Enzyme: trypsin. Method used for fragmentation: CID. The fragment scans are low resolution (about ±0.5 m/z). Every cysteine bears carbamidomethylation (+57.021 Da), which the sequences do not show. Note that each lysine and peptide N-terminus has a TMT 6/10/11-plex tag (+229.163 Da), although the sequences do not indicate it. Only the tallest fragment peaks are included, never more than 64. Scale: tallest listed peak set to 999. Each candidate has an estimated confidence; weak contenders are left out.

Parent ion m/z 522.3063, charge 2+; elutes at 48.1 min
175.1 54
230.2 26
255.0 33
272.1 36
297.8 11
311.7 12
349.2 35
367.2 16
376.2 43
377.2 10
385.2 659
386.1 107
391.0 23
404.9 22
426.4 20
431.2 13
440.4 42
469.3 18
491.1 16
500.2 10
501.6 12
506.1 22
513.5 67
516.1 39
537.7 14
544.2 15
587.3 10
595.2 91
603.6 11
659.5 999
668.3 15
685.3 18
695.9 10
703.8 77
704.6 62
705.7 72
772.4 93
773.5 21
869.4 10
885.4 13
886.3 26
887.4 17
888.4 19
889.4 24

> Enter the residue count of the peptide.
7 residues.

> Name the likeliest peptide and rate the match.
SNIDIPR
P(correct): 95%

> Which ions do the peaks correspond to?
175.1 y1; 272.1 y2; 385.2 y3; 659.5 b4; 772.4 b5; 255.0 y2-NH3; 595.2 y5-H2O; 513.5 p-H2O++; 386.1 y3 13C; 773.5 b5 13C

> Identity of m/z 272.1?
It is y2 at m/z 272.1: the last 2 residues (PR), charge 1+.

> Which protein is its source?
Membrane-associated phosphatidylinositol transfer protein 2 (Pitpnm2, Q6ZPQ6, Mus musculus), residues 630 to 636.

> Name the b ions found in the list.
b4 and b5.